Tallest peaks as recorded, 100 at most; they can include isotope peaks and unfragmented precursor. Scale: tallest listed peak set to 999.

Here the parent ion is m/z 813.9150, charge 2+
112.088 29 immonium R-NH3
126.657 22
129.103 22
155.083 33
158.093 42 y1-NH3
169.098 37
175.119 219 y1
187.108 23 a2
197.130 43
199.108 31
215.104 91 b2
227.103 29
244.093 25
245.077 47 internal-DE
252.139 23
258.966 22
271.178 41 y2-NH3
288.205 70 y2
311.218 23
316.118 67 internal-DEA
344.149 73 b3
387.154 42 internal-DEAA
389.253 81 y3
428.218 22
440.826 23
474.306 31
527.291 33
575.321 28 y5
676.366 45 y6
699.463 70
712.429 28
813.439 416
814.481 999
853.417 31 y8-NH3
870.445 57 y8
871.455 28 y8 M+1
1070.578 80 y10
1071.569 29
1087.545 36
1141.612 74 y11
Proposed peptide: VDEAAASLGHTADTLR 99%
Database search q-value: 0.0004 | Protein match: Uncharacterized protein (CHLRE_18g749797v5, A0A2K3CNK3) | Protein positions: 1138-1153 | Taxon: Chlamydomonas reinhardtii | Precursor neutral mass: 1625.815 Da | Residues whose order the peaks leave open: V1-D2, S7-L8, G9-H10, A12-D13

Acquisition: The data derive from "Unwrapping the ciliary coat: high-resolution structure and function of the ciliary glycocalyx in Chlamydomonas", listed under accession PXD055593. Sample from Chlamydomonas reinhardtii. Experimental condition: strain: M32; genotype: wild type; material: isolated cilia. Cleavage enzyme: trypsin. Tandem mass spectra were obtained on Q Exactive HF by means of HCD fragmentation.